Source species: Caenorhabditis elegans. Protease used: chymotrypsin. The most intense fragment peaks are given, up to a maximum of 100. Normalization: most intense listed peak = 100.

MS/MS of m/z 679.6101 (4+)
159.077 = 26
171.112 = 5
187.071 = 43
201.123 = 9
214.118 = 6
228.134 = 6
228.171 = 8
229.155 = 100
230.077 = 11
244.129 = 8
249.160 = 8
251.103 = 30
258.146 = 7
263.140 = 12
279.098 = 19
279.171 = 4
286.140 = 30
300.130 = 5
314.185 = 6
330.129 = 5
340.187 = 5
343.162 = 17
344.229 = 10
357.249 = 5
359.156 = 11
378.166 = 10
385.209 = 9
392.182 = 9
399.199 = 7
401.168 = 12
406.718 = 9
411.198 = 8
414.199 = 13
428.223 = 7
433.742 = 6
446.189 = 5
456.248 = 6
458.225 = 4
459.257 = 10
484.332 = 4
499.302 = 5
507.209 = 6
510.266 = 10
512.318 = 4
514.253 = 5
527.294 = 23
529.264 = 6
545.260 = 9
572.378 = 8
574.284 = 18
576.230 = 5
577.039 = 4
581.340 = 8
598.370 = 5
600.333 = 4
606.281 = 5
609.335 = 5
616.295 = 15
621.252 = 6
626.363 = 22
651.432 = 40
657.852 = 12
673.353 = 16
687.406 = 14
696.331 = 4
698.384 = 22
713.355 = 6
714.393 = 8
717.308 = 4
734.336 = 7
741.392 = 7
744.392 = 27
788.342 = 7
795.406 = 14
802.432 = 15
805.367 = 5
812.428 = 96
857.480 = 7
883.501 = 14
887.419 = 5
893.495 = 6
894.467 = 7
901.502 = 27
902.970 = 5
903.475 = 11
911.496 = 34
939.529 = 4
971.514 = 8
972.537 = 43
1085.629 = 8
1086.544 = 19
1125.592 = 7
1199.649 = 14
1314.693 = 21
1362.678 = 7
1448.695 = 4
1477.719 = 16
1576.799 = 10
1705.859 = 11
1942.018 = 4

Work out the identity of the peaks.
159.077 = a2, 171.112 = internal AV, 187.071 = b2, 214.118 = internal NV, 228.134 = internal NL, 228.171 = internal VK, 229.155 = y2, 230.077 = internal DN, 244.129 = internal DK, 251.103 = internal DY-CO, 258.146 = a3, 279.098 = internal DY, 286.140 = b3, 300.130 = internal GQN, 314.185 = internal KGQ, 330.129 = internal VDD, 343.162 = internal IDN, 344.229 = internal KSK, 357.249 = y3, 359.156 = internal DDK, 378.166 = internal VDY, 385.209 = b4, 392.182 = internal DYI, 399.199 = internal GQNV, 401.168 = internal AVDD, 406.718 = b8 2+, 414.199 = internal DNLA, 428.223 = internal KGQN, 446.189 = internal DDKS, 456.248 = b9 2+, 458.225 = internal VDDK, 459.257 = internal DKSK, 507.209 = internal DYID, 572.378 = y5, 600.333 = y11 2+, 657.852 = y12 2+, 673.353 = y18 3+, 687.406 = y6, 698.384 = b7, 714.393 = y13 2+, 795.406 = b8-NH3, 802.432 = y7, 812.428 = b8, 883.501 = a9, 894.467 = b9-NH3, 901.502 = y8, 902.970 = y16 2+, 911.496 = b9, 972.537 = y9, 1085.629 = y10, 1125.592 = b11, 1314.693 = y12, 1705.859 = y15

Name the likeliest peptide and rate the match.
GEVVKGQNVVDYIDNLAVDDKSKPL (prob. 0.99)

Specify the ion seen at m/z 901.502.
What appears at m/z 901.502 is y8, namely the last 8 residues (VDDKSKPL), charge 1+.

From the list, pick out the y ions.
y2, y3, y5, y6, y7, y8, y9, y10, y11, y12, y13, y15, y16 and y18.

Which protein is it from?
Peptidyl-prolyl cis-trans isomerase 9 (cyn-9, Q09637), residues 139 to 163.

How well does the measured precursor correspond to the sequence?
Theoretical m/z = 679.6104, thus error = -0.5 ppm.